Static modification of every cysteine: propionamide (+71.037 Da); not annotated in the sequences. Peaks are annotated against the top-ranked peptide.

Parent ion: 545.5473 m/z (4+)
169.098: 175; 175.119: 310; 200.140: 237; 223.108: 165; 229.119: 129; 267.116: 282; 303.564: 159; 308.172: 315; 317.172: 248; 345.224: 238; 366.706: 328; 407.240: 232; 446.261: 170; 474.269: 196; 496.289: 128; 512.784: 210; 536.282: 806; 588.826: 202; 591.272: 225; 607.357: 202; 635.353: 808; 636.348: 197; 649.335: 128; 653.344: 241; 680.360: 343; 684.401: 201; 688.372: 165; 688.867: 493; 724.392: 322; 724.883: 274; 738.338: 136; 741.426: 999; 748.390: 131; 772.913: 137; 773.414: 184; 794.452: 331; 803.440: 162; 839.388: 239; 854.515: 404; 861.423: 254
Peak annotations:
- 741.426: y7
- 635.353: b6
- 536.282: b5
- 688.867: y13^2+
- 854.515: y8
- 680.360: y13-NH3^2+
- 366.706: b7^2+
- 724.392: y14^2+
- 308.172: b3
- 175.119: y1
- 653.344: y12^2+
- 345.224: y3
- 407.240: b4
- 607.357: a6
- 588.826: y11^2+
- 684.401: y6
- 474.269: y4
- 773.414: y15^2+ isotope
- 169.098: internal PA
- 803.440: b8
- 772.913: y15^2+
- 748.390: b15^2+
- 229.119: internal VE
- 496.289: y9^2+
Top hit: GIHVEVPAAEANHLGPLQ[+0.9840]VAR (very high, 98%)
PTMs: deamidation on Q18 | Chemical formula: C96H155N29O29 | Bonds covered: 15 of 20 | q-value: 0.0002 | Order not fixed by the main ion series: G1-H3, A11-N12, P16-L17, V19-A20

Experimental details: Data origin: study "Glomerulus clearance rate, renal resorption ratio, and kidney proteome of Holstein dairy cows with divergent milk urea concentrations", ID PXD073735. Taxon: Bos taurus. Experimental condition: strain: German Holstein; material: kidney cortex and medulla; medium: total mixed ration, 15% crude protein. Digestion of the proteins employed trypsin. Mass spectrometer: Q Exactive HF.